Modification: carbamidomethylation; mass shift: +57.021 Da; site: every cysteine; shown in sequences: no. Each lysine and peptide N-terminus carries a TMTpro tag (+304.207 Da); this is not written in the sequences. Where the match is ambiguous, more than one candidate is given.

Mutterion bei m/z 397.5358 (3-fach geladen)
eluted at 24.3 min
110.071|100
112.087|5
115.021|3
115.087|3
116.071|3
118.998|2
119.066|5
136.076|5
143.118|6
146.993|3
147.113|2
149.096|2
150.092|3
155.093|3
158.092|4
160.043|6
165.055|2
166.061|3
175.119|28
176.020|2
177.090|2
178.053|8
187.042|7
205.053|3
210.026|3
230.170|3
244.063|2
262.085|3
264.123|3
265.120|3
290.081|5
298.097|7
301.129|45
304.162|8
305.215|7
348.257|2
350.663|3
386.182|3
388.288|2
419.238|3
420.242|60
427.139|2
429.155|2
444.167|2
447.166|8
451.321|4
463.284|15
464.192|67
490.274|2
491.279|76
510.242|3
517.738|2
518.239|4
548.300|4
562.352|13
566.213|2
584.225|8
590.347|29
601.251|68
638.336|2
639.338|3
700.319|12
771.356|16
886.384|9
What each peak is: 110.07 [imm(H)] | 491.28 [b2] | 601.25 [y4] | 464.19 [y3] | 420.24 [b1] | 301.13 [y4 2+] | 590.35 [b3] | 175.12 [y1] | 771.36 [y6] | 463.28 [a2] | 562.35 [a3] | 700.32 [y5] | 584.23 [y4-NH3] | 304.16 [y2] | 447.17 [y3-NH3] | 305.22 [whole tag] | 298.10 [int HC] | 112.09 [imm(R-NH3)] | 290.08 [int CE] | 158.09 [y1-NH3] | 262.09 [int CE-CO] | 386.18 [y6 2+] | 350.66 [y5 2+] | 427.14 [int HCE]
Proposed sequence: DAVHCER, 0.99
Modified residues: only the fixed ones; Calculated monoisotopic mass: 1189.5834 Da; Error: +1.8 ppm; Intensity explained: 82%; Bond coverage: 6 of 6; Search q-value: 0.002; Neutral mass: 1189.586 Da; Stretches of unproven order: none

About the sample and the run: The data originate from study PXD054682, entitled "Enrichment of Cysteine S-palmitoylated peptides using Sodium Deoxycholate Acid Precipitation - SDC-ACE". Organisms in this study: Acyrthosiphon pisum and Mus musculus. Experimental condition: material: tissue membrane protein fraction (pooled TMT mix of six tissues); tmt channels: kidney, heart, brain, liver, brown adipose tissue, white adipose tissue (2 replicates each), tissue mixture; extract: SDC-ACE enriched de-palmitoylated peptides; method: TMTpro labelling, high pH RP fractionation, Orbitrap Exploris 480, HCD; fraction: high pH fraction 05. Protein digestion was performed with trypsin. Note that fragmentation was by HCD.